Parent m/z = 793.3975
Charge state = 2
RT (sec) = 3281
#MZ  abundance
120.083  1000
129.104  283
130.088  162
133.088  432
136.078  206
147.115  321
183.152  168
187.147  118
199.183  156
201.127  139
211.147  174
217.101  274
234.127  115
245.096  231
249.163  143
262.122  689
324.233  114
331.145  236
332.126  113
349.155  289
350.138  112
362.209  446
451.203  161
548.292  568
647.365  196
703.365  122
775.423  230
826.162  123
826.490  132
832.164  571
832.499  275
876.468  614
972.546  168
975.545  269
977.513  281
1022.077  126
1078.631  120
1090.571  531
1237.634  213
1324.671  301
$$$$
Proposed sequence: FNSFDVTQVWSQK (very high)
Modifications: none | Molecular formula: C73H104N18O22 | Calculated monoisotopic mass: 1584.7573 Da | Mass error: +14.6 ppm | Explained intensity: 65% | Backbone bonds with an ion: 10 of 12 | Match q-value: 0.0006 | Precursor neutral mass: 1584.780 Da
Assigned peaks: 147.115 y1 | 362.209 y3 | 548.292 y4 | 647.365 y5 | 775.423 y6 | 876.468 y7 | 975.545 y8 | 1090.571 y9 | 1237.634 y10 | 1324.671 y11 | 262.122 b2 | 349.155 b3 | 129.104 y1-H2O | 130.088 y1-NH3 | 245.096 b2-NH3 | 331.145 b3-H2O | 332.126 b3-NH3 | 234.127 a2 | 201.127 int(VT) | 350.138 int(SFD) | 120.083 immonium F

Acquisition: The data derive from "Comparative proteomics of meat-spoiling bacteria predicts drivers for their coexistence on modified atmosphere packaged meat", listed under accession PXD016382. The sample: material: bacterial cells; medium: meat simulation medium; time: exponential growth phase. Digestion protease: trypsin. The instrument was Q Exactive HF-X, and the fragmentation method was HCD.